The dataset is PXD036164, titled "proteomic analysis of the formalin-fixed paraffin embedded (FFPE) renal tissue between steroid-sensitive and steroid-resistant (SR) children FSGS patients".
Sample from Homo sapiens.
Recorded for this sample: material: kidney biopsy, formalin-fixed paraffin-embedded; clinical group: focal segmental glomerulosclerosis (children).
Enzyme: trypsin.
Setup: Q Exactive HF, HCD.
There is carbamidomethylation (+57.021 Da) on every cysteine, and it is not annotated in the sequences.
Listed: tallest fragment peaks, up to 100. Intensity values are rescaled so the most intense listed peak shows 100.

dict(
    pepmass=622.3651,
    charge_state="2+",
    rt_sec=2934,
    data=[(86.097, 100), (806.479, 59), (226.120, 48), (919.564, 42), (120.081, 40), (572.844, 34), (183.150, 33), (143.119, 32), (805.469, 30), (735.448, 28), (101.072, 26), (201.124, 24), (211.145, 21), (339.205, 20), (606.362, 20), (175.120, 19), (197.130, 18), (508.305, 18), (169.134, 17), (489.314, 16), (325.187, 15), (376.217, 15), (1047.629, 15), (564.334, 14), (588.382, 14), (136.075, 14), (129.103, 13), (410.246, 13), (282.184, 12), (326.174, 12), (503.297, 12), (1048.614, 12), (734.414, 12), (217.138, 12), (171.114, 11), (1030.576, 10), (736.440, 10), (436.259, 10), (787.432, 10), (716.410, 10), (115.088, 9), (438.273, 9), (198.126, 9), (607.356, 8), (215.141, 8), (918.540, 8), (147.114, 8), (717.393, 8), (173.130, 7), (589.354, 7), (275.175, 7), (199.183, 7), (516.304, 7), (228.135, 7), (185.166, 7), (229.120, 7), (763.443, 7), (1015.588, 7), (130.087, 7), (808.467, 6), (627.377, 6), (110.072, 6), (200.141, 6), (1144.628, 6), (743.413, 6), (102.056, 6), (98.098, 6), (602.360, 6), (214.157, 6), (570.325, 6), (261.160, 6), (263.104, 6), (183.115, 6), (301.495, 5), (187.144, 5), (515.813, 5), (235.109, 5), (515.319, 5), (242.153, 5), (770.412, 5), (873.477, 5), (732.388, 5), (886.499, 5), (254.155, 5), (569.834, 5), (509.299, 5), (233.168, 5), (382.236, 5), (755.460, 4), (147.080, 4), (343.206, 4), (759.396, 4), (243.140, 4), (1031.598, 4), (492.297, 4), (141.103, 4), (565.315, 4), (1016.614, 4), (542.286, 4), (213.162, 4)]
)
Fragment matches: [(147.080, "y1"), (436.259, "y3"), (606.362, "y5"), (734.414, "y6"), (805.469, "y7"), (918.540, "y8"), (1015.588, "y9"), (508.305, "y9 2+"), (229.120, "b2"), (326.174, "b3"), (808.467, "b8"), (717.393, "y6-NH3"), (201.124, "a2"), (282.184, "internal-PLA"), (410.246, "internal-PLAQ"), (86.097, "imm L/I"), (101.072, "imm Q"), (120.081, "imm F")]
Ranking: {"DLPLAQGIK[+14.0157]FQ": 0.45}
Measured neutral mass: 1242.716 Da